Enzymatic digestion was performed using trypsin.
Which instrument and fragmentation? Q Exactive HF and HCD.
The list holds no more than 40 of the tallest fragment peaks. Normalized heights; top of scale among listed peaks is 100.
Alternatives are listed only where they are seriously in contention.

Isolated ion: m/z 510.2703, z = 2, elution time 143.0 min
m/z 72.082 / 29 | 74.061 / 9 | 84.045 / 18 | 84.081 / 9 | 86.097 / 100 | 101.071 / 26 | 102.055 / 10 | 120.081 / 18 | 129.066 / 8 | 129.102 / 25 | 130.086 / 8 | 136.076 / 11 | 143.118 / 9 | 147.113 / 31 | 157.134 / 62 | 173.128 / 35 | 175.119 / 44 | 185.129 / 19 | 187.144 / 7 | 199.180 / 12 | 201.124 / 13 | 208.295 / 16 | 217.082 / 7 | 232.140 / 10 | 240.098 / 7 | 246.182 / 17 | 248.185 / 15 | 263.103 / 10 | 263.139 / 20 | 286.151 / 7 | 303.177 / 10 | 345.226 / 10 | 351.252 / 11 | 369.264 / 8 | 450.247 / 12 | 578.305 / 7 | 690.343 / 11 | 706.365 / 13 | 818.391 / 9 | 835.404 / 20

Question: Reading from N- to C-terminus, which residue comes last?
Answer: Residue: arginine (R).

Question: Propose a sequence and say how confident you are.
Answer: ALEQQFQR - 99%

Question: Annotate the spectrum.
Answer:
175.119: y1
303.177: y2
450.247: y3
578.305: y4
706.365: y5
835.404: y6
185.129: b2
286.151: y2-NH3
157.134: a2
84.045: imm(E-H2O)
86.097: imm(L/I)
101.071: imm(Q)
102.055: imm(E)
120.081: imm(F)

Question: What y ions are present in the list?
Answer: y1, y2, y3, y4, y5 and y6.

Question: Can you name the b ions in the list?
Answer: b2.

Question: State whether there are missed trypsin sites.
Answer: None present.

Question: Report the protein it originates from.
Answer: Carnitine O-palmitoyltransferase (CPT1C, A0ABI7ZL93), residues 357 to 364.